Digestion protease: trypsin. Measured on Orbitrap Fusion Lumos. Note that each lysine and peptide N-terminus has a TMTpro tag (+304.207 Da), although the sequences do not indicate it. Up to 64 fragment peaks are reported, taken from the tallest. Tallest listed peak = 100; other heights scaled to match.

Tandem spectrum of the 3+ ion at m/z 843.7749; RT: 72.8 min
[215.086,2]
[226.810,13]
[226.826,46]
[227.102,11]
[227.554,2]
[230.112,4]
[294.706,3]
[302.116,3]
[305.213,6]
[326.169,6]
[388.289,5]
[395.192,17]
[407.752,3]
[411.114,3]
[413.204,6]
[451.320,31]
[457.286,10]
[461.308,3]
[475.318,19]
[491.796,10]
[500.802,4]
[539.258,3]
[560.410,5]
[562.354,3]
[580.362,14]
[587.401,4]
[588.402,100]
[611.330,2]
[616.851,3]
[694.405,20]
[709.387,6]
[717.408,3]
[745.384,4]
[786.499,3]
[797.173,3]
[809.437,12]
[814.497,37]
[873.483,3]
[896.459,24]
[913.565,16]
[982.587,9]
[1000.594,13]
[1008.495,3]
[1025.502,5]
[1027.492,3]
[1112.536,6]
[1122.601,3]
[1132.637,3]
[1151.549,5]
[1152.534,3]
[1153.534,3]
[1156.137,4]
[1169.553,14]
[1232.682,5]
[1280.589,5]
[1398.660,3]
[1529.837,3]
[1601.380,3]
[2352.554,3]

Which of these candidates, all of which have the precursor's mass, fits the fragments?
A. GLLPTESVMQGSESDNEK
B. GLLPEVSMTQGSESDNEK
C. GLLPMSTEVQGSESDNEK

Choose B, GLLPEVSMTQGSESDNEK. Number of matched b and y ions: 12 for A, 15 for B and 11 for C.

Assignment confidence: high, 99%
Peak labels:
227.102	int PE
230.112	int TQ
305.213	intact tag
326.169	int PEV
413.204	int PEVS
451.320	y1
475.318	b2
560.410	a3
562.354	y2-H2O
580.362	y2
588.402	b3
694.405	y3
786.499	a5
809.437	y4
814.497	b5
896.459	y5
913.565	b6
982.587	b7-H2O
1000.594	b7
1025.502	y6
1112.536	y7
1151.549	y8-H2O
1152.534	y8-NH3
1153.534	y8-NH3 13C
1169.553	y8
1232.682	b9
1280.589	y9-NH3
1398.660	y10